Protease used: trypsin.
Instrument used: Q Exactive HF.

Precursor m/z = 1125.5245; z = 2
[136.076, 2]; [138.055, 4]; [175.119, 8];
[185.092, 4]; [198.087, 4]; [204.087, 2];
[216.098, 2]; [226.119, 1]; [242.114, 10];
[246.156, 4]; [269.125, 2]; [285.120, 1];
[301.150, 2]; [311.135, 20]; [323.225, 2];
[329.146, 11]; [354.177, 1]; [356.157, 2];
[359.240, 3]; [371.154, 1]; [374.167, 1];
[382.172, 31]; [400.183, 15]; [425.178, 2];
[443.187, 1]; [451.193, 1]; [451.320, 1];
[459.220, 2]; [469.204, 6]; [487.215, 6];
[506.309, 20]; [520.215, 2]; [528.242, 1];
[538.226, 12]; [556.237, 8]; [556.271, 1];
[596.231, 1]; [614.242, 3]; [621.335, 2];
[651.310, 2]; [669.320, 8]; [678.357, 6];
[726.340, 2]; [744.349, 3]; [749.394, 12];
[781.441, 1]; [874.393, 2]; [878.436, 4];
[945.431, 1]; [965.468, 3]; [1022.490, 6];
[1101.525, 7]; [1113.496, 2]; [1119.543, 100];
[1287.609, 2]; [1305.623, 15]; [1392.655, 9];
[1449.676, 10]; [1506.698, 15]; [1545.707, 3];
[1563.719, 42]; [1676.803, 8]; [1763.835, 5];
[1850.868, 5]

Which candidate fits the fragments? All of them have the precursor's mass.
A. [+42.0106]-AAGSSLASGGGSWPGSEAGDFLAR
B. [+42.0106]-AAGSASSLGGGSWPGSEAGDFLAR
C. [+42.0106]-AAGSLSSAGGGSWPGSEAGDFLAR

Result: B, [+42.0106]-AAGSASSLGGGSWPGSEAGDFLAR.

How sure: high, 99%
Ion assignments:
175.119  y1
185.092  b2
198.087  int(AGS-H2O)
216.098  int(AGS)
242.114  b3
246.156  y2
301.150  a4
311.135  b4-H2O
329.146  b4
359.240  y3
371.154  int(PGSE)
382.172  b5-H2O
400.183  b5
459.220  a6
469.204  b6-H2O
487.215  b6
506.309  y4
556.237  b7-H2O
621.335  y5
669.320  b8-H2O
678.357  y6
726.340  b9-H2O
744.349  b9
749.394  y7
878.436  y8
945.431  b12
965.468  y9
1022.490  y10
1101.525  y11-H2O
1113.496  b13-H2O
1119.543  y11
1287.609  y12-H2O
1305.623  y12
1392.655  y13
1449.676  y14
1506.698  y15
1545.707  y16-H2O
1563.719  y16
1676.803  y17
1763.835  y18
1850.868  y19